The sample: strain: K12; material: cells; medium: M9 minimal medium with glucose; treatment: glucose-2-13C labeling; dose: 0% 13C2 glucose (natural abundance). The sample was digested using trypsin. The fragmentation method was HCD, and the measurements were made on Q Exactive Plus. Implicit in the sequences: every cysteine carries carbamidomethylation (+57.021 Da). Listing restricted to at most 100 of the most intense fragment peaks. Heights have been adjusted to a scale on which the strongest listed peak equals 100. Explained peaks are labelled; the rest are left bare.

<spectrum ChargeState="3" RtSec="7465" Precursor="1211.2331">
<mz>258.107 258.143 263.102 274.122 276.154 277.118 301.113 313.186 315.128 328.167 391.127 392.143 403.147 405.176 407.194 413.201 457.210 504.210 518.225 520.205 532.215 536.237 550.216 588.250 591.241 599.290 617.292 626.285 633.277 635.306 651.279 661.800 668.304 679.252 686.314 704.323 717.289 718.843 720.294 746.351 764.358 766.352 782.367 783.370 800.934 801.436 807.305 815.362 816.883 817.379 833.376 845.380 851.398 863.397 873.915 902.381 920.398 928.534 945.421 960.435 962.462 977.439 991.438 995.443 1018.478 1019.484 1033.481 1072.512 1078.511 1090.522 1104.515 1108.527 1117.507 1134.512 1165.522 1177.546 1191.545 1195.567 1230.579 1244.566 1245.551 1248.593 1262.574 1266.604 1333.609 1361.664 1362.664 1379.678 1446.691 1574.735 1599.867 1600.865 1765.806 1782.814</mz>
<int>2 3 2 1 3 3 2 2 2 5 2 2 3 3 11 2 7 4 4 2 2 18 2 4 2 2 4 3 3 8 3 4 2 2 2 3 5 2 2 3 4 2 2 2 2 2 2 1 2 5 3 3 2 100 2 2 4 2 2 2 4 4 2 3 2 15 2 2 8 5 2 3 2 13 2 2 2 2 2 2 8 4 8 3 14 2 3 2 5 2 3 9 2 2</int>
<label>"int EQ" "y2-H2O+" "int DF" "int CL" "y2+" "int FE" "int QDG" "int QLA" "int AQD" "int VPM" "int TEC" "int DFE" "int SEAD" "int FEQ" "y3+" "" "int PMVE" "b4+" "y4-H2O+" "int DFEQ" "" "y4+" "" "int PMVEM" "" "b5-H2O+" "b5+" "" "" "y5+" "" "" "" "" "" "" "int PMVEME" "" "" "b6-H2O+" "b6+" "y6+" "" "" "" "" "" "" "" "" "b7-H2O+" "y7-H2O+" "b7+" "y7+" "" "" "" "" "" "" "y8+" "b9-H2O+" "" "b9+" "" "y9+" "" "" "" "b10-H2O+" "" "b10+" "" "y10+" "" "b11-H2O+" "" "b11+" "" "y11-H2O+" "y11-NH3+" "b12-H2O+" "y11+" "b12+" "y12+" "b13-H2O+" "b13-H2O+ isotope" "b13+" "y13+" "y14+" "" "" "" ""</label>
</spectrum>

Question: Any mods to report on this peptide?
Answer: None to report.

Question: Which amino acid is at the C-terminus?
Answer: K, that is, lysine.

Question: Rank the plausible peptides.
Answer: ITECLFSGSLSALSEADFEQLAQDGVPMVEMEK (prob. 99%)